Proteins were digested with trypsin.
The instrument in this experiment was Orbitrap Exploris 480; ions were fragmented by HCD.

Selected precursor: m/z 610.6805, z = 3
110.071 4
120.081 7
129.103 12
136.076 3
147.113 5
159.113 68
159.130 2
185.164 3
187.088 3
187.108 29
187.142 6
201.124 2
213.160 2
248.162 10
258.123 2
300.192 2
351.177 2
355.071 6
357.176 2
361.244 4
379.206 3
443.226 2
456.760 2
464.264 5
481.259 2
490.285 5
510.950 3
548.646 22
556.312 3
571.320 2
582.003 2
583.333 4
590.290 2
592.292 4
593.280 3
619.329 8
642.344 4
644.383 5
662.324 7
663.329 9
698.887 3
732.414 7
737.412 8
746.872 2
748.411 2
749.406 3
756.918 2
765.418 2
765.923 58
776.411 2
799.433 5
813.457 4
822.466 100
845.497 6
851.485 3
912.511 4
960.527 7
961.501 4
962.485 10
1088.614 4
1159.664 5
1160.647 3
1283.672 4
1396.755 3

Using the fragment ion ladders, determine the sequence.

Since the precursor at m/z 610.6805 has charge 3+, its neutral mass is 1829.020 Da.

y series (read from the C-terminus; start 19.018, water plus a proton):
y1 147.113: +128.095 = K
y2 248.162: +101.049 = T
y3 361.244: +113.082 = L/I
y4 490.285: +129.041 = E
y5 619.329: +129.044 = E
y6 732.414: +113.085 = L/I
y7 845.497: +113.083 = L/I
y8 960.527: +115.030 = D
y9 1088.614: +128.087 = K
y10 1159.664: +71.050 = A
MH+ minus the last y ion: 670.36 = a gap, left open

Reading the b ions from the N-terminus, with a proton (1.007) as the start:
b2 187.108: +186.101 = a gap that fits S + V (order open)
b3 300.192: +113.084 = L/I

Joining the ladders at b 300.192 and y 1159.664: 371.18 = a gap, left open

Combined: <186.101>L<371.18>AKDLLEELTK. These steps give only the mass of each gap. Any L could be I.

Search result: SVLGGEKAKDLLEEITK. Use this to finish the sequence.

Gap 186.101 -> SV (186.100)
Gap 371.18 -> GGEK (371.180)
Its calculated mass is 1829.015 Da, and the precursor gives 1829.020.

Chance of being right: 99%
Labelled peaks:
| m/z | ion |
|---|---|
| 822.466 | y15(2+) |
| 159.113 | a2 |
| 765.923 | y14(2+) |
| 187.108 | b2 |
| 548.646 | y15(3+) |
| 129.103 | y1-H2O |
| 248.162 | y2 |
| 737.412 | y13(2+) |
| 619.329 | y5 |
| 960.527 | y8 |
| 732.414 | y6 |
| 845.497 | y7 |
| 644.383 | y11(2+) |
| 147.113 | y1 |
| 1159.664 | y10 |
| 490.285 | y4 |
| 1088.614 | y9 |
| 361.244 | y3 |
| 813.457 | y15-H2O(2+) |
| 185.164 | internal VL-CO |
| 510.950 | y14(3+) |
| 357.176 | internal LGGE |
| 300.192 | b3 |
| 756.918 | y14-H2O(2+) |
| 213.160 | internal VL |